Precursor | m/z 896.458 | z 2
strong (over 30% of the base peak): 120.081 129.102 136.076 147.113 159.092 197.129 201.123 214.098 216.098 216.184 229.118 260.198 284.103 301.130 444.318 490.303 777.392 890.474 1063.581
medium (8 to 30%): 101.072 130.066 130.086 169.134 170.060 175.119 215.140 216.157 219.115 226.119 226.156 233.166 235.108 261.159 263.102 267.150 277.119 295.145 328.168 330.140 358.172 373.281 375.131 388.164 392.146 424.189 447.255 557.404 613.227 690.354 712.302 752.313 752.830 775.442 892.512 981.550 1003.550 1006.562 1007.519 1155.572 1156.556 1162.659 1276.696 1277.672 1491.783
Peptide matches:
#1 WNSQNVGNGYDIALIK - 99%
Mods: none; Elemental formula: C80H122N22O25; Monoisotopic mass: 1790.8951 Da; Cleavages seen: 12 of 15; Precursor neutral mass: 1790.901 Da; Residues the ladder does not order: W1-N2, G9-D11
Fragment assignments: 101.072 is imm(Q) | 129.102 is y1-H2O | 130.086 is y1-NH3 | 136.076 is imm(Y) | 147.113 is y1 | 159.092 is imm(W) | 201.123 is int DI-CO | 216.098 is int SQ | 229.118 is int DI | 260.198 is y2 | 284.103 is b2-NH3 | 301.130 is b2 | 330.140 is int NSQ | 373.281 is y3 | 388.164 is b3 | 444.318 is y4 | 557.404 is y5 | 712.302 is b6-NH3 | 892.512 is y8 | 1006.562 is y9 | 1063.581 is y10 | 1162.659 is y11 | 1276.696 is y12 | 1491.783 is y14

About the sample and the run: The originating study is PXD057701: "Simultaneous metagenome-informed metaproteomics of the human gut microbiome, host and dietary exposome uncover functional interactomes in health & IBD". The study covers Homo sapiens and Mus musculus. For digestion, trypsin was used. Fragmentation mode: HCD.